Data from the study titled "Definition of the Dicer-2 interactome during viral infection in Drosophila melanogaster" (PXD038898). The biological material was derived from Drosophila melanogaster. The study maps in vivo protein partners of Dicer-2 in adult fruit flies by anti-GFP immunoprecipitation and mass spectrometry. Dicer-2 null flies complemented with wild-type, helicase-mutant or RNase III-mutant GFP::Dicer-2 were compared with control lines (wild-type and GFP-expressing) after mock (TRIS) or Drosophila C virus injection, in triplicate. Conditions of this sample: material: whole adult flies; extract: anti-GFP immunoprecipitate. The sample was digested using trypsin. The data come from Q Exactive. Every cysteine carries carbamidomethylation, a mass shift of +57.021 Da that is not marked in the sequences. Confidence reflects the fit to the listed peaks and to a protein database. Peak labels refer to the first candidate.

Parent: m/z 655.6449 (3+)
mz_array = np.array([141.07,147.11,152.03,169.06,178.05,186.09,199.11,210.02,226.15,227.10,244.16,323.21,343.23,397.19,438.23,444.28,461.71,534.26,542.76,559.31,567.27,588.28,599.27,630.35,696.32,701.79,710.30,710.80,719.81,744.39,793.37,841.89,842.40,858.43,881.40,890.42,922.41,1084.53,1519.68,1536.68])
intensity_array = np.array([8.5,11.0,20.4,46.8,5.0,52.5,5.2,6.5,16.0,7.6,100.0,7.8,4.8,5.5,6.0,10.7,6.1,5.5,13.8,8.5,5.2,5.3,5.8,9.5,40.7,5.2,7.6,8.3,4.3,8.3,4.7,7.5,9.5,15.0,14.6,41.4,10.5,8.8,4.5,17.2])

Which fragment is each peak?
147.11	y1+
244.16	y2+
343.23	y3+
444.28	y4+
559.31	y5+
630.35	y6+
744.39	y7+
858.43	y8+
1084.53	y10+
542.76	y10++
793.37	y14++
841.89	y15++
890.42	y16++
186.09	b2+
881.40	b8+
226.15	y2-H2O+
534.26	y10-NH3++
169.06	b2-NH3+
199.11	int EP-CO
227.10	int EP
323.21	int PPK
438.23	int PPKD
599.27	int PKDEE
696.32	int PPKDEE
842.40	y15++ iso1

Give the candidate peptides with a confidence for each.
GQPPKDEEPENNADTVPK, almost certain

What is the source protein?
Casein kinase II subunit beta (CkIIbeta, P08182), residues 216 to 233.

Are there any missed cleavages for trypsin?
missed=1; after K5.